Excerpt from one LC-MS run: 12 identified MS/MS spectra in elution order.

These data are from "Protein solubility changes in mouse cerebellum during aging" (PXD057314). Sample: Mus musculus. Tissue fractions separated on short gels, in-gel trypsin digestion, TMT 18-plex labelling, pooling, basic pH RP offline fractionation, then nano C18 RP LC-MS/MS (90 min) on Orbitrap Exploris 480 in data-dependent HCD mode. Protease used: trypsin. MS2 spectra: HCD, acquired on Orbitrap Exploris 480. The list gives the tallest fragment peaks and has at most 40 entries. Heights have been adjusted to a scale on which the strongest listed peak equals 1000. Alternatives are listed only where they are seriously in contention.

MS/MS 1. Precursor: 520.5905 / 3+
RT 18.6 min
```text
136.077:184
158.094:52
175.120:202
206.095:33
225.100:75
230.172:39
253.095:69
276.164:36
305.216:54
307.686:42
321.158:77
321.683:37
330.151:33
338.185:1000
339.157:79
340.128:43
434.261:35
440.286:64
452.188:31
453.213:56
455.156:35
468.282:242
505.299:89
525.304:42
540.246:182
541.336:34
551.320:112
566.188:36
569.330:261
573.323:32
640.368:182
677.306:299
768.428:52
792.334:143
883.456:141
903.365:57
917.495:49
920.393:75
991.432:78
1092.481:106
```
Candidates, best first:
1. [TMTpro]-YTAQDHSDYR (prob. 99%)
Stretches of unproven order: none
Peak labels: 136.077: imm Y, 158.094: y1-NH3, 175.120: y1, 225.100: int. HS, 253.095: int. DH, 305.216: intact tag, 321.158: y2-NH3, 330.151: y5-H2O^2+, 338.185: y2, 339.157: y5^2+, 340.128: int. DHS, 440.286: a1, 452.188: y7-NH3^2+, 453.213: y3, 455.156: int. DHSD, 468.282: b1, 540.246: y4, 541.336: a2, 551.320: b2-H2O, 569.330: b2, 640.368: b3, 677.306: y5, 768.428: b4, 792.334: y6, 883.456: b5, 903.365: y7-NH3, 920.393: y7, 991.432: y8, 1092.481: y9

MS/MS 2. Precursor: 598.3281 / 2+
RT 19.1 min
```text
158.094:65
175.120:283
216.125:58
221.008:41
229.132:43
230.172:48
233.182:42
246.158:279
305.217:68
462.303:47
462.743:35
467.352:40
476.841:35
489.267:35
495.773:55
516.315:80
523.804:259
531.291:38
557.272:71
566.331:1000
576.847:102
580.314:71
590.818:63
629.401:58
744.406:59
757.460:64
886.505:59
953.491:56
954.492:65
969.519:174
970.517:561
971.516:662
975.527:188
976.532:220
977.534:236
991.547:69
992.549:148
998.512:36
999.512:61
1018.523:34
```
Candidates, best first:
1. [TMTpro]-M[Oxidation]QLQEAR (prob. 90%)
Stretches of unproven order: L3-E5
Peak labels: 158.094: y1-NH3, 175.120: y1, 229.132: y2-NH3, 246.158: y2, 305.217: intact tag, 580.314: b2, 744.406: y6

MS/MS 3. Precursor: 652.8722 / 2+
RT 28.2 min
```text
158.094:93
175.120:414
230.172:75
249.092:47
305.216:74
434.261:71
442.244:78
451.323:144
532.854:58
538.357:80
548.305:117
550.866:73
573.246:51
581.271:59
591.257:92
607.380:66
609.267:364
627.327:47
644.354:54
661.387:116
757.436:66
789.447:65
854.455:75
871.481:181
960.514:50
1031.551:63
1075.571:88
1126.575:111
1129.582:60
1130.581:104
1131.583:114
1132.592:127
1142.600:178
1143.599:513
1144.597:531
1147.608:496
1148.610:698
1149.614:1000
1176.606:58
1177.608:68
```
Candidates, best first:
1. [TMTpro]-ENLQGNAVR (prob. 99%)
Stretches of unproven order: G5-N6
Peak labels: 158.094: y1-NH3, 175.120: y1, 305.216: intact tag, 434.261: b1, 442.244: y4-NH3, 548.305: b2, 627.327: y6-NH3, 644.354: y6, 661.387: b3, 757.436: y7, 789.447: b4, 854.455: y8-NH3, 871.481: y8, 960.514: b6, 1031.551: b7

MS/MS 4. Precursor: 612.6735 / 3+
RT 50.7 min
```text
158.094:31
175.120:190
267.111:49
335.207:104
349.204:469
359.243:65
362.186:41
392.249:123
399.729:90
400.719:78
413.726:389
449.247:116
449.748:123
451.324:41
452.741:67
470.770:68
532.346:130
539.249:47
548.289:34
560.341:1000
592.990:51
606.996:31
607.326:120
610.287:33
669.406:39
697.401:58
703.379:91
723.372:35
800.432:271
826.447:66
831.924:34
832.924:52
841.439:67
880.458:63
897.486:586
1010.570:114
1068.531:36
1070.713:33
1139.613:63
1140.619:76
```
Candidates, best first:
1. [TMTpro]-SPAHELPPSQEALR (prob. 99%)
Stretches of unproven order: P2-A3, S9-E11, A12-L13
Peak labels: 158.094: y1-NH3, 175.120: y1, 267.111: int. HE, 349.204: b4^2+, 359.243: y3, 392.249: b1, 400.719: y7^2+, 413.726: b5^2+, 449.247: y8^2+, 449.748: y8^2+ isotope, 532.346: a3, 539.249: int. PPSQE, 548.289: int. PAHEL, 560.341: b3, 606.996: prec-NH3^3+, 610.287: int. PPSQEA, 669.406: a4, 697.401: b4, 703.379: y6, 800.432: y7, 826.447: b5, 880.458: y8-NH3, 897.486: y8, 1010.570: y9, 1139.613: y10, 1140.619: y10 isotope

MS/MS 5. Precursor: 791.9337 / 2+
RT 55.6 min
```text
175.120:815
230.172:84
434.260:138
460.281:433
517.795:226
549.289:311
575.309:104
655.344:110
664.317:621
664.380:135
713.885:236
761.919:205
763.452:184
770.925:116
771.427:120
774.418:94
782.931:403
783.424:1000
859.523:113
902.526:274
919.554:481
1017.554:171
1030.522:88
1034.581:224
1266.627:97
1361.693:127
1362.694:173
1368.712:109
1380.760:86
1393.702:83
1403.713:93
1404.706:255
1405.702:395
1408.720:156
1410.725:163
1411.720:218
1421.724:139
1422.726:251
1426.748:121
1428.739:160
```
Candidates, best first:
1. [TMTpro]-EDDVRQYVVR (prob. 99%)
Stretches of unproven order: V4-R5, Q6-V8
Peak labels: 175.120: y1, 434.260: b1, 460.281: y7^2+, 517.795: y8^2+, 549.289: b2, 575.309: y9^2+, 655.344: b8^2+, 664.317: b3, 664.380: y5, 782.931: prec-H2O^2+, 783.424: prec-NH3^2+, 902.526: y7-NH3, 919.554: y7, 1017.554: y8-NH3, 1030.522: b6-NH3, 1034.581: y8

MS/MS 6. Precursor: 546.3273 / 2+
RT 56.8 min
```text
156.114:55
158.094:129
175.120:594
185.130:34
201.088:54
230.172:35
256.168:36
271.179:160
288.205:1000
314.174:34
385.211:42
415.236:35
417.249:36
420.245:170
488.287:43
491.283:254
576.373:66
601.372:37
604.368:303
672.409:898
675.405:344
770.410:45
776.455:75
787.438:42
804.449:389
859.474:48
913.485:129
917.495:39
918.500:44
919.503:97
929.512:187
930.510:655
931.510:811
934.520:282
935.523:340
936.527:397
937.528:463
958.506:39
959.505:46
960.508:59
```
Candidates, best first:
1. [TMTpro]-DAIAEIR (prob. 99%)
Stretches of unproven order: none
Peak labels: 158.094: y1-NH3, 175.120: y1, 185.130: int. AI, 201.088: int. AE, 256.168: int. AIA, 271.179: y2-NH3, 288.205: y2, 314.174: int. IAE, 385.211: int. AIAE, 417.249: y3, 420.245: b1, 488.287: y4, 491.283: b2, 576.373: a3, 601.372: y5, 604.368: b3, 672.409: y6, 675.405: b4, 776.455: a5, 804.449: b5

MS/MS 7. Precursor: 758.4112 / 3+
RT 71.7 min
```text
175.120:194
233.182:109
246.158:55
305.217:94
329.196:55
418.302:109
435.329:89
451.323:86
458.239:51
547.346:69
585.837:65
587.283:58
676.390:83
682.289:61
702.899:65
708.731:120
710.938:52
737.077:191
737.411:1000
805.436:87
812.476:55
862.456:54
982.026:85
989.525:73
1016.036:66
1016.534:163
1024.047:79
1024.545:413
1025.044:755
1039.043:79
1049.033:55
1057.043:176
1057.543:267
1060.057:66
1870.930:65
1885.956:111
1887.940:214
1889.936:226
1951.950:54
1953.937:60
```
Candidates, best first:
1. [TMTpro]-LEEEGQSLK[TMTpro]EEM[Oxidation]AR (prob. 90%)
Stretches of unproven order: Q6-M12
Peak labels: 175.120: y1, 246.158: y2, 305.217: intact tag, 329.196: y3-CH4SO, 418.302: b1, 458.239: y4-CH4SO, 547.346: b2, 587.283: y5-CH4SO, 676.390: b3, 737.077: prec-CH4SO^3+, 805.436: b4, 862.456: b5

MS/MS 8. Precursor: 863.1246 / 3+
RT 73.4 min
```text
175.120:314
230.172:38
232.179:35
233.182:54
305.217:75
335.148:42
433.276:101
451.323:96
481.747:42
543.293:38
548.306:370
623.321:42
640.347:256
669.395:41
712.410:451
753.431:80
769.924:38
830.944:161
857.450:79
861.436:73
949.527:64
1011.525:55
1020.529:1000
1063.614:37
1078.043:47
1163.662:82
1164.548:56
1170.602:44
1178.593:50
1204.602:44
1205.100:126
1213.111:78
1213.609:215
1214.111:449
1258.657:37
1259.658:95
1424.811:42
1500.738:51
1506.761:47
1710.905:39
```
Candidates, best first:
1. [TMTpro]-QDPSETSDSGVTLGRLPPAAER (prob. 90%)
Stretches of unproven order: P3-E5, T6-S7, S9-R15, P18-E21
Peak labels: 175.120: y1, 305.217: intact tag, 433.276: b1, 543.293: y5, 548.306: b2, 623.321: y6-NH3, 640.347: y6, 712.410: y14^2+, 753.431: y7, 769.924: y15^2+, 857.450: prec-NH3^3+, 861.436: b5, 949.527: y9-NH3, 1011.525: y20-H2O^2+, 1020.529: y20^2+, 1078.043: y21^2+, 1163.662: y11-NH3, 1164.548: b8

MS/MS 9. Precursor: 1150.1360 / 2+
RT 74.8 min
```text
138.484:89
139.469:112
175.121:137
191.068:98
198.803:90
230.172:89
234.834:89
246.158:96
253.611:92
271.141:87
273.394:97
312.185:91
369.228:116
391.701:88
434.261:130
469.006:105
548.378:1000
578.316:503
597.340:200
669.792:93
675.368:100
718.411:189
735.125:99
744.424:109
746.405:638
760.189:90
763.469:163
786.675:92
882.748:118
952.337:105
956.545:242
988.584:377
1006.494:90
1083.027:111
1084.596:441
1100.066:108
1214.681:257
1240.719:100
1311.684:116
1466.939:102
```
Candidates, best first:
1. [TMTpro]-EGSPAPLEPEPGASQPK[TMTpro] (prob. 99%)
Stretches of unproven order: G2-S3, P6-L7, P9-E10, P11-A13, S14-Q15, P16-K17
Peak labels: 434.261: b1, 548.378: y2, 578.316: b3, 675.368: b4, 718.411: a5, 746.405: b5, 763.469: y4, 956.545: b7, 988.584: y7, 1214.681: y9, 1311.684: b10

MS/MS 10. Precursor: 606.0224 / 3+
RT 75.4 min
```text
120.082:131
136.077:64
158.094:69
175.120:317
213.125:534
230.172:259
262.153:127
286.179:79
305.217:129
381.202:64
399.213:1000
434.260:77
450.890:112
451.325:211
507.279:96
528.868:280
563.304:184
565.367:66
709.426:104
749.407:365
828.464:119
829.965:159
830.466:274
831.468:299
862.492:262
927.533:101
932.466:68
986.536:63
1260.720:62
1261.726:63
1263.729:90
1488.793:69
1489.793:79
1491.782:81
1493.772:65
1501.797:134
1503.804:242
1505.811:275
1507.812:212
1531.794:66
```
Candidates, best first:
1. [TMTpro]-FK[TMTpro]FTIGDHSR (prob. 90%)
Stretches of unproven order: F1-K2, F3-D7
Peak labels: 120.082: imm F, 158.094: y1-NH3, 175.120: y1, 262.153: y2, 305.217: intact tag, 381.202: y3-H2O, 399.213: y3, 709.426: b7^2+, 932.466: y8

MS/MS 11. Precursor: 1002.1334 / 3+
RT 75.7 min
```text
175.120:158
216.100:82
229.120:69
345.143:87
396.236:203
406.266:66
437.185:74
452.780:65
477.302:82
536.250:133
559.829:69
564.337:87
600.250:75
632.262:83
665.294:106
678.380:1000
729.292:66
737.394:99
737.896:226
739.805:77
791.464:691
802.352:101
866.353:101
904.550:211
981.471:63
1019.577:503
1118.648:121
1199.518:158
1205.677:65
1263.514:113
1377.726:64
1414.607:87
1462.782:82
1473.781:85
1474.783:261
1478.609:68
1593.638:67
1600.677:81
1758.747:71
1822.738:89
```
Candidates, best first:
1. [TMTpro]-TASNIIDVSAADSQGM[Oxidation]EQHEYM[Oxidation]DR (prob. 99%)
Stretches of unproven order: A10-D12, S13-Q18, M22-D23
Peak labels: 175.120: y1, 216.100: int. SQ, 229.120: int. ID, 345.143: int. SAAD, 406.266: b1, 437.185: y3, 477.302: b2, 536.250: y4-CH4SO, 564.337: b3, 600.250: y4, 665.294: y5-CH4SO, 678.380: b4, 729.292: y5, 791.464: b5, 802.352: y6-CH4SO, 866.353: y6, 904.550: b6, 1019.577: b7, 1118.648: b8, 1205.677: b9, 1263.514: y10-CH4SO, 1462.782: b12, 1478.609: y12-CH4SO, 1593.638: y13-CH4SO, 1822.738: y16-CH4SO

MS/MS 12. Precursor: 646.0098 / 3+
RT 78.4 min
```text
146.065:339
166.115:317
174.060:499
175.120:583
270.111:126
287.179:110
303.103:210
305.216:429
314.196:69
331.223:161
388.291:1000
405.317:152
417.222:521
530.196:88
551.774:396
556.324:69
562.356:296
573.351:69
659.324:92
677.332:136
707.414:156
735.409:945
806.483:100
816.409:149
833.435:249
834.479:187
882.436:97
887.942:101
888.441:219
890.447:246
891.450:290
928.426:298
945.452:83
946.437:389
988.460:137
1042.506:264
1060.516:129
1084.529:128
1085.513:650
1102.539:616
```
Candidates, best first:
1. [Acetyl]-MEK[TMTpro]VPGDMEIERR (prob. 99%)
Stretches of unproven order: P5-D7, M8-E9, I10-E11
Peak labels: 146.065: a1, 166.115: y2^2+, 174.060: b1, 175.120: y1, 270.111: int. PGD, 287.179: y4^2+, 303.103: b2, 305.216: intact tag, 314.196: y2-NH3, 331.223: y2, 417.222: y6^2+, 530.196: int. PGDME, 551.774: y9^2+, 556.324: y4-NH3, 562.356: int. EK[TMTpro], 573.351: y4, 707.414: a3, 735.409: b3, 806.483: a4, 816.409: y6-NH3, 833.435: y6, 834.479: b4, 988.460: y8-NH3, 1084.529: y9-H2O, 1085.513: y9-NH3, 1102.539: y9